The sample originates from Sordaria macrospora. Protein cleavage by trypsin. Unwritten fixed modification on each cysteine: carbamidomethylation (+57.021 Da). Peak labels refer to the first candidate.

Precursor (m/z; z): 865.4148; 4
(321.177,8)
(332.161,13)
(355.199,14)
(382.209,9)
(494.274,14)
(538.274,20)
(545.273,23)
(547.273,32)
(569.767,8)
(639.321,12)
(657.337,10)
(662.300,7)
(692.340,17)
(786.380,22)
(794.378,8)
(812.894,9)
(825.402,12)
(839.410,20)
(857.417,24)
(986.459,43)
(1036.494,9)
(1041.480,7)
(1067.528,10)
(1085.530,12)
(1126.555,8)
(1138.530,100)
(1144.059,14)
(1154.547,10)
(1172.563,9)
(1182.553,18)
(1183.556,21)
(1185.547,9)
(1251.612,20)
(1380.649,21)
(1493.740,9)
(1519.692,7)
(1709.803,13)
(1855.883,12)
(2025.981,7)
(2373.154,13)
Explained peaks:
ion	m/z
y4	538.27
y5	639.32
y6	825.40
y8	1041.48
y9	1138.53
y9²⁺	569.77
y10	1251.61
y11	1380.65
y12	1493.74
y14	1709.80
y19²⁺	1144.06
b5	494.27
b6	657.34
b7	786.38
b8	857.42
b9	986.46
b10	1085.53
b11	1172.56
b8-H2O	839.41
b10-H2O	1067.53
b11-H2O	1154.55
int PYA	332.16
Peptide: AHSVVYEAEVSPYAVFTDIELPSEWTPEHR (confidence 0.90)
Theoretical neutral mass: 3457.6467 Da | Precursor error: -4.8 ppm | Explained intensity: 65% | Bond coverage: 16 of 29 | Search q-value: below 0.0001 | Organism: Sordaria macrospora | Precursor neutral mass: 3457.630 Da